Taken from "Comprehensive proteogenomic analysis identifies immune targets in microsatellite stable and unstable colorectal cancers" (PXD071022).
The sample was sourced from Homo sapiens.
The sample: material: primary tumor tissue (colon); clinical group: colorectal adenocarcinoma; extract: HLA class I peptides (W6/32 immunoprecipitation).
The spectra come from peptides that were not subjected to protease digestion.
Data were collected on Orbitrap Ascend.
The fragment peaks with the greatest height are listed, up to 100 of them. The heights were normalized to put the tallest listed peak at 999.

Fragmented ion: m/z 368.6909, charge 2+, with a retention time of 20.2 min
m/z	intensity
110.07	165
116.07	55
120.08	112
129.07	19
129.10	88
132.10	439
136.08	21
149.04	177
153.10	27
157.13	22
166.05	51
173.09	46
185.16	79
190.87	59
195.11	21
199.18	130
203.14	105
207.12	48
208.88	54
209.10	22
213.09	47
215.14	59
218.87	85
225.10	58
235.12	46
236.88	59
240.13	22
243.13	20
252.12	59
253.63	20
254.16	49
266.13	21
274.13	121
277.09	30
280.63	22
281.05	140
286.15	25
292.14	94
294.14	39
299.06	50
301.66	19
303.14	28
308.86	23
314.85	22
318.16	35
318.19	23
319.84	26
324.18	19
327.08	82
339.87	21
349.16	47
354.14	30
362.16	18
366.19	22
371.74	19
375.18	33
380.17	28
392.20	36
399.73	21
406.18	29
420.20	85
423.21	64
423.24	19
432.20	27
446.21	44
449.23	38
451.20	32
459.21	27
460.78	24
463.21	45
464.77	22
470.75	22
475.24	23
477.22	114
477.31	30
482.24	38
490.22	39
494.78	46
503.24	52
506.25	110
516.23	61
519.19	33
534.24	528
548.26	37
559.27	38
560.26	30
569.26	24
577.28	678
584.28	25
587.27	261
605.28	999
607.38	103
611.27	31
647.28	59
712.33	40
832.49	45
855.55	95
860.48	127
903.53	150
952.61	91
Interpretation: QHGGPGAL 95%
Monoisotopic mass: 735.3664 Da
Error: +1.2 ppm
Bond coverage: 5 of 7
Organism: Homo sapiens
Order taken from the database: Q1-H2
Fragment assignments: 605.28 -> b7, 577.28 -> a7, 534.24 -> b6, 132.10 -> y1, 587.27 -> b7-H2O, 110.07 -> H immonium, 477.22 -> b5, 506.25 -> a6, 203.14 -> y2, 516.23 -> b6-H2O, 349.16 -> int HGGP, 294.14 -> b7-H2O^2+, 449.23 -> a5, 380.17 -> b4, 303.14 -> b7^2+, 459.21 -> b5-H2O, 266.13 -> b2, 362.16 -> b4-H2O